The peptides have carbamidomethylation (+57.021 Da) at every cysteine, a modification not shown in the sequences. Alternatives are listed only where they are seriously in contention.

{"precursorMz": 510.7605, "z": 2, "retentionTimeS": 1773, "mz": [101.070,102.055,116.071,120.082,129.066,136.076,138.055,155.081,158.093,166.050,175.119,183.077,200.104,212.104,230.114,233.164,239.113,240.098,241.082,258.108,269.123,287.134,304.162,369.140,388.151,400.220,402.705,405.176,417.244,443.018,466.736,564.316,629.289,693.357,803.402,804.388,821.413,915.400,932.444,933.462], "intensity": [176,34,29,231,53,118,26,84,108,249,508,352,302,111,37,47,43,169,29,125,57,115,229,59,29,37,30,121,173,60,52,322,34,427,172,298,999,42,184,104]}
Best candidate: AQQEFIER
Assignment confidence: 99%
Chemical formula: C44H69N13O15 | Theoretical neutral mass: 1019.5036 Da | Mass error: +2.8 ppm | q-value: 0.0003 | Protein match: PpiC domain-containing protein (HMPREF9195_01846, A0AA87TEE2) | Observed mass: 1019.506 Da
Annotated peaks:
- immonium Q, 101.070
- immonium E, 102.055
- immonium F, 120.082
- y1-NH3+, 158.093
- y1+, 175.119
- b2-NH3+, 183.077
- b2+, 200.104
- internal QE-CO, 230.114
- internal QE-H2O, 240.098
- internal QE, 258.108
- y2-NH3+, 287.134
- y2+, 304.162
- y3-NH3+, 400.220
- internal QEF, 405.176
- y3+, 417.244
- y4+, 564.316
- y5+, 693.357
- y6-H2O+, 803.402
- y6-NH3+, 804.388
- y6+, 821.413
- y7-NH3+, 932.444

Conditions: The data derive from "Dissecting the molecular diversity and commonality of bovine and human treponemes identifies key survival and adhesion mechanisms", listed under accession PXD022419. Sample details: material: cell pellet. The peptides come from proteins digested with trypsin. The mass spectrometer was Q Exactive.